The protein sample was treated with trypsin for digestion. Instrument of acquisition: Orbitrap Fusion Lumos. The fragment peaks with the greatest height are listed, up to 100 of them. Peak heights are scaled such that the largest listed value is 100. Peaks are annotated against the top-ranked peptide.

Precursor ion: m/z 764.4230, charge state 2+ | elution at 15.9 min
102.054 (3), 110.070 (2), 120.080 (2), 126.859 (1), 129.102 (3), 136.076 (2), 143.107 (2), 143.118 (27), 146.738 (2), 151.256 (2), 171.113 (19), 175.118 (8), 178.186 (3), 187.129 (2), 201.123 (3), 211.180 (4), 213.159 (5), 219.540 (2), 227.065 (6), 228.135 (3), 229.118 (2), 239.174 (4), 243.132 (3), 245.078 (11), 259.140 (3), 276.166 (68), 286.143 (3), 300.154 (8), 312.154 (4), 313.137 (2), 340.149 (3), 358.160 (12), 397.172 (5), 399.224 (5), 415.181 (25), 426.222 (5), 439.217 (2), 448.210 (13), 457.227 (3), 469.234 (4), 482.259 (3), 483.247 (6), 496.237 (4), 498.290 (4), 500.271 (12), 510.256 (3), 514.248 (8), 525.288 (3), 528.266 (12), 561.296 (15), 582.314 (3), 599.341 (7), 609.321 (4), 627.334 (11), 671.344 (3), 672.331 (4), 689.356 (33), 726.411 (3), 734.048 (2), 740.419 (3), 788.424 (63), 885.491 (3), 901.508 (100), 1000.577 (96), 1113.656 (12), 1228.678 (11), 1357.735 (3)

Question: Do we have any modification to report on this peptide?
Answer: Negative.

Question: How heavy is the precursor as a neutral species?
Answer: Neutral mass = 2 × (m/z − 1.00728) = 1526.831 Da.

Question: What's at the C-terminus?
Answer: Arginine, R.

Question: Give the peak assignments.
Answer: y1 (175.118); y2 (276.166); y4 (448.210); y5 (561.296); y6 (689.356); y7 (788.424); y8 (901.508); y9 (1000.577); y10 (1113.656); y11 (1228.678); y12 (1357.735); b2 (171.113); b3 (300.154); b4 (415.181); b5 (528.266); b6 (627.334); b7 (740.419); y2-NH3 (259.140); y6-H2O (671.344); y6-NH3 (672.331); b4-H2O (397.172); b5-H2O (510.256); b6-H2O (609.321); a2 (143.118); a5 (500.271); a6 (599.341); int DI-CO (201.123); int IV (213.159); int ED-H2O (227.065); int VQ (228.135); int DI (229.118); int LE (243.132); int ED (245.078); int LED-H2O (340.149); int LED (358.160); int EDIV (457.227); immonium E (102.054)

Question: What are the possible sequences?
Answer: GLEDIVLVQLGDTR (confident, 99%)